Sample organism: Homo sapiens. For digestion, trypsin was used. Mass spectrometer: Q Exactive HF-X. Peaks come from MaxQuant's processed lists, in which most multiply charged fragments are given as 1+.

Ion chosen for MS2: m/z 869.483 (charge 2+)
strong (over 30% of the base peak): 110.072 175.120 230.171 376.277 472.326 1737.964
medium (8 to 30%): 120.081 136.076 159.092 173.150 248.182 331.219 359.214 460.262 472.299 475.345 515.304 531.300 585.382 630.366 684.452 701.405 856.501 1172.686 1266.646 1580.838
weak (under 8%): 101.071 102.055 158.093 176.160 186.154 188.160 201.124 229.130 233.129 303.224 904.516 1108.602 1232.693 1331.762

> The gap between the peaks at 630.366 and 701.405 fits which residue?
The observed gap, 71.039, agrees with the residue mass of alanine (A), 71.037.

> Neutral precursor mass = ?
Evaluating 2 × (m/z − 1.00728) gives 1736.951 Da.

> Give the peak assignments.
175.120  y1
472.326  y4
1108.602  y10
331.219  b1
460.262  b2
531.300  b3
630.366  b4
701.405  b5
1266.646  b10
158.093  y1-NH3
229.130  y2-NH3
303.224  a1
1737.964  p
102.055  immonium E
136.076  immonium Y
230.171  tag ion

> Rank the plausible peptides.
- [+229.1629]-TEAVASSLYDILAR	high, 99%

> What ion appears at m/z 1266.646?
That's b10 at m/z 1266.646, in other words the first 10 residues (TEAVASSLYD), charge 1+.

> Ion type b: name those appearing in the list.
b1, b2, b3, b4, b5 and b10.